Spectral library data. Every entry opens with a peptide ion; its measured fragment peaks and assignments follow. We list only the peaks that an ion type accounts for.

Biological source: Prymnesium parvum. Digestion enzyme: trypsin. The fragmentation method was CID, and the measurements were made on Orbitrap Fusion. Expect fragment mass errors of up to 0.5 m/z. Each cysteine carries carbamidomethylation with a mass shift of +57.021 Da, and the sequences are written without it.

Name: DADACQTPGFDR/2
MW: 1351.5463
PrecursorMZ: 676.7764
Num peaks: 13
437.24 132 y3
515.31 95 b5-H2O
533.13 130 b5
591.26 709 y5
661.26 175 b6
667.78 999 precursor-H2O++
692.20 137 y6
745.31 161 b7-NH3
762.28 319 b7
820.53 171 y7
980.35 293 y8
981.48 101 y8 isotope
1063.44 171 b10
Est. probability: 0.99